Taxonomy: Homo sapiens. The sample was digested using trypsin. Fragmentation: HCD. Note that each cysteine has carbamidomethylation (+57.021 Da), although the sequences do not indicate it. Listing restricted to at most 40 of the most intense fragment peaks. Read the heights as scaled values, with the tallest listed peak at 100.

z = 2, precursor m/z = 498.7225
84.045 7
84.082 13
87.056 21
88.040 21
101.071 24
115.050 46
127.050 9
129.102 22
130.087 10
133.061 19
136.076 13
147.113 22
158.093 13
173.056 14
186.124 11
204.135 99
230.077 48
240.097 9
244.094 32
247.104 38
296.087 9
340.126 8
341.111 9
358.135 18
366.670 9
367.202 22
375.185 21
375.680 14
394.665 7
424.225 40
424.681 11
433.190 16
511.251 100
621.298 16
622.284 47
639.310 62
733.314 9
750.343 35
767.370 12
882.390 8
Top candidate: GGDQQSGYGK
Confidence: very strong, 99%
Also possible: none close
Modifications: none; Precursor error: -0.4 ppm; Share of listed intensity explained: 86%; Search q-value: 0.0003; Source protein: Isoform 3 of Heterogeneous nuclear ribonucleoprotein D0 (HNRNPD, Q14103-3); Position in protein: 283-292; Order not fixed by the main ion series: none
Peak identities: 84.045 = immonium Q-NH3, 84.082 = immonium K-NH3, 87.056 = a2+, 88.040 = immonium D, 101.071 = immonium Q, 115.050 = b2+, 129.102 = y1-H2O+, 130.087 = y1-NH3+, 136.076 = immonium Y, 147.113 = y1+, 173.056 = internal GD, 186.124 = y2-H2O+, 204.135 = y2+, 230.077 = b3+, 244.094 = internal DQ, 340.126 = b4-H2O+, 341.111 = b4-NH3+, 358.135 = b4+, 367.202 = y3+, 375.185 = y7-H2O++, 375.680 = y7-NH3++, 424.225 = y4+, 433.190 = y8-NH3++, 511.251 = y5+, 621.298 = y6-H2O+, 622.284 = y6-NH3+, 639.310 = y6+, 750.343 = y7-NH3+, 767.370 = y7+, 882.390 = y8+